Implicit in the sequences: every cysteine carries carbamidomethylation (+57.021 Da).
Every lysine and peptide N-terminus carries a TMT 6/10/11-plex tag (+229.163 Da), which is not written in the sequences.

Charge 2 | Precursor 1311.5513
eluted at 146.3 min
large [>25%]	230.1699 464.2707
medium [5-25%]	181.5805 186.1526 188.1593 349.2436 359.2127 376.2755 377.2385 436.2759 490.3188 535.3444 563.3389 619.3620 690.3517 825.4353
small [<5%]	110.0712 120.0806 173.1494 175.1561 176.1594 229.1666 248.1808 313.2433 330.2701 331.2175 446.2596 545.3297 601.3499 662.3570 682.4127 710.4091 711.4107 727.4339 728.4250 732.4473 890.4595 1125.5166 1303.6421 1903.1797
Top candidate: FSVFDS[+79.9663]DDNS[+79.9663]EEEIENK, 99%
Mods: phosphorylation on S6 and phosphorylation on S10
Chemical formula: C100[13C]8H164N22[15N]2O47P2
Theoretical neutral mass: 2621.0865 Da
Precursor mass error: +0.6 ppm
Share of listed intensity explained: 72%
Cleavages seen: 9 of 16
Measured neutral mass: 2621.088 Da
Ion assignments:
ion	m/z
F immonium	120.0806
intact tag	230.1699
a1	349.2436
y1	376.2755
b1	377.2385
a2	436.2759
b2-H2O	446.2596
b2	464.2707
y2	490.3188
a3	535.3444
b3-H2O	545.3297
b3	563.3389
y3-H2O	601.3499
y3	619.3620
a4	682.4127
b4	710.4091
y4	732.4473
b5	825.4353

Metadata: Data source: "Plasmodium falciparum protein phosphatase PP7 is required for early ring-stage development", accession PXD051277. Taxonomy: Plasmodium falciparum 3D7. The study examines the role of the calcium-dependent phosphatase PP7 in asexual blood-stage Plasmodium falciparum using a rapamycin-inducible DiCre gene disruption line. Schizonts from vehicle (DMSO) and rapamycin-treated PP7-HA:loxP parasites (five replicates each) were pooled into one TMT10plex set for phosphoproteomics, so each run mixes both conditions. Sample details: strain: 3D7 DiCre PP7-HA:loxP; material: schizonts (saponin-lysed parasite pellet); medium: RPMI 1640 with Albumax II in human erythrocytes; extract: SMOAC phosphopeptide enrichment, basic reversed-phase fractionation; tmt channels: vehicle (DMSO) vs rapamycin-induced PP7 disruption, 5 each; fraction: fraction 4. Cleaved with trypsin. The instrument was Orbitrap Eclipse, and the fragmentation method was HCD.